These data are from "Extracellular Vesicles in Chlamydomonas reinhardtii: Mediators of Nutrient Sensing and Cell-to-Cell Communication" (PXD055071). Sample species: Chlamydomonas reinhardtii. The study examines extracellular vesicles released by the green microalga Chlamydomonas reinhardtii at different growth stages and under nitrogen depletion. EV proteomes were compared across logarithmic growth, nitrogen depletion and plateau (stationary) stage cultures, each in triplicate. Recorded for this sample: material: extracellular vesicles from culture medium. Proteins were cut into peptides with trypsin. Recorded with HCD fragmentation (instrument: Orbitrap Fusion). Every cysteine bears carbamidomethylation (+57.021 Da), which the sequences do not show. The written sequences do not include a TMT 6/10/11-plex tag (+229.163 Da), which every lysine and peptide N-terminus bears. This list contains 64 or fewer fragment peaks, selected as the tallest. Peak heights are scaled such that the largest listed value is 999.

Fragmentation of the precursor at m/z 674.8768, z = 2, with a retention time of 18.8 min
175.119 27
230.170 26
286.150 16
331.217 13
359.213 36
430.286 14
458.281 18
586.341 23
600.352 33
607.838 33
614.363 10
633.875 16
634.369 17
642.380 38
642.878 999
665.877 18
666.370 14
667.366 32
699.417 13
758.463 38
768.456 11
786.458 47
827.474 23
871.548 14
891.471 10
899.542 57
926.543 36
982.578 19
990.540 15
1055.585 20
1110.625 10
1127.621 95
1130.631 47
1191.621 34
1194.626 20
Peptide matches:
1. EVQSILM[+15.9949]QR (99%)
Modifications: oxidation on M7; Elemental formula: C54[13C]4H102N15[15N]O18S; Calculated monoisotopic mass: 1347.7383 Da; Precursor mass error: +0.5 ppm; Bond coverage: 6 of 8; Protein: 40S ribosomal protein S4 (CHLRE_06g308250v5, A8IMP6); Protein positions: 60-68; Order taken from the database: S4-I5, M7-Q8
Assigned peaks:
175.119 27 y1
230.170 26 whole tag
286.150 16 y2-NH3
331.217 13 a1
359.213 36 b1
430.286 14 a2
458.281 18 b2
586.341 23 b3
600.352 33 ?
607.838 33 ?
614.363 10 ?
633.875 16 ?
634.369 17 ?
642.380 38 ?
642.878 999 p-CH4SO²⁺
665.877 18 p-H2O²⁺
666.370 14 p-NH3²⁺
667.366 32 ?
699.417 13 y6-CH4SO
758.463 38 a5
768.456 11 ?
786.458 47 b5
827.474 23 y7-CH4SO
871.548 14 a6
891.471 10 y7
899.542 57 b6
926.543 36 y8-CH4SO
982.578 19 b7-CH4SO
990.540 15 y8
1055.585 20 ?
1110.625 10 ?
1127.621 95 ?
1130.631 47 ?
1191.621 34 ?
1194.626 20 ?